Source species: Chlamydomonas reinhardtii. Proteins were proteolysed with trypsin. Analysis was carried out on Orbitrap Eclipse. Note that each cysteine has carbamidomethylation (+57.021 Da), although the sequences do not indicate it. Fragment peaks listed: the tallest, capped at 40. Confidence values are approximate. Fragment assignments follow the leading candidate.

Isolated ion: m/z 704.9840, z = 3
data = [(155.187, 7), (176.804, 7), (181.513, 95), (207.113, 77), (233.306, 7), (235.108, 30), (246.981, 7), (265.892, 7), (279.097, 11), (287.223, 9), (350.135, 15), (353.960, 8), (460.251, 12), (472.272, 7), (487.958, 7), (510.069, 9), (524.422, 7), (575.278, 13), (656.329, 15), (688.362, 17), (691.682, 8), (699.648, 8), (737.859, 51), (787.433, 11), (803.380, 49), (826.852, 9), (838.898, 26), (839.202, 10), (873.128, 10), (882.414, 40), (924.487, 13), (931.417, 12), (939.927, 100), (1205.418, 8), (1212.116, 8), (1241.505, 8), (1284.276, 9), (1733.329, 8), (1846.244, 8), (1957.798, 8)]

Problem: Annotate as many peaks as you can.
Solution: 460.251 -> y4, 575.278 -> y5 +D, 688.362 -> y6 +I, 787.433 -> y7 +V, 924.487 -> y8 +H, 656.329 -> y11 2+ +CLN, 737.859 -> y12 2+ +Y, 803.380 -> y13 2+ +M, 838.898 -> y14 2+ +A, 882.414 -> y15 2+ +S, 939.927 -> y16 2+ +D, 235.108 -> b2 +AY, 350.135 -> b3 +D, 931.417 -> y16-NH3 2+, 207.113 -> a2, 279.097 -> int YD

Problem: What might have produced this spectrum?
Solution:
* AYDSAMYCLNHVIDVEGR: 99%

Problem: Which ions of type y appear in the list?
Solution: y4, y5, y6, y7, y8, y11, y12, y13, y14, y15 and y16.

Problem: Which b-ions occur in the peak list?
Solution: b2 and b3.

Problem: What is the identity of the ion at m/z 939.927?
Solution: m/z 939.927 represents y16 2+, namely the last 16 residues (DSAMYCLNHVIDVEGR), charge 2+.

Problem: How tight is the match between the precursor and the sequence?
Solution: Compared with the calculated m/z (704.9874), the error amounts to -4.9 ppm.